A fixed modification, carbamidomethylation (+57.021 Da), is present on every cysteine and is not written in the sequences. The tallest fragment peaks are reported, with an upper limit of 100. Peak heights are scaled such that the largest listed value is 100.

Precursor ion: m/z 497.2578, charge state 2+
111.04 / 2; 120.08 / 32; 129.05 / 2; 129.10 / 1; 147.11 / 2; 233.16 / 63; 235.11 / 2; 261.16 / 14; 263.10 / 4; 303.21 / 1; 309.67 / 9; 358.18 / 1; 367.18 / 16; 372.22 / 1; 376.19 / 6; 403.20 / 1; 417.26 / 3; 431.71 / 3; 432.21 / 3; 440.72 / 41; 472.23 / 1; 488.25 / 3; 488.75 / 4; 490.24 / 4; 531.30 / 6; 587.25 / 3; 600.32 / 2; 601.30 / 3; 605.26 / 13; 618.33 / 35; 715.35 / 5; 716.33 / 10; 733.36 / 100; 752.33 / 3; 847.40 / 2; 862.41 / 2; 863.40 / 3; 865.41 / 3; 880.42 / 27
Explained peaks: 147.11 -> y1 +K | 303.21 -> y2 +R | 417.26 -> y3 +N | 531.30 -> y4 +N | 618.33 -> y5 +S | 309.67 -> y5^2 | 733.36 -> y6 +D | 367.18 -> y6^2 | 880.42 -> y7 +F | 440.72 -> y7^2 | 261.16 -> b2 +LF | 376.19 -> b3 +D | 847.40 -> b7 | 129.10 -> y1-H2O | 600.32 -> y5-H2O | 601.30 -> y5-NH3 | 715.35 -> y6-H2O | 716.33 -> y6-NH3 | 862.41 -> y7-H2O | 863.40 -> y7-NH3 | 431.71 -> y7-H2O^2 | 432.21 -> y7-NH3^2 | 358.18 -> b3-H2O | 233.16 -> a2 | 488.25 -> precursor-H2O^2 | 488.75 -> precursor-NH3^2 | 235.11 -> internal FD-CO | 263.10 -> internal FD | 472.23 -> internal SNNR | 120.08 -> F immonium
Sequence: LFDSNNRK
Posterior probability: 0.99
Mods: none
Elemental formula: C42H68N14O14
Precursor error: -2.9 ppm
Explained intensity: 93%
Bonds covered: 7 of 7
Observed mass: 992.501 Da

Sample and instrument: Species of origin: Homo sapiens. Fragmentation was carried out by HCD.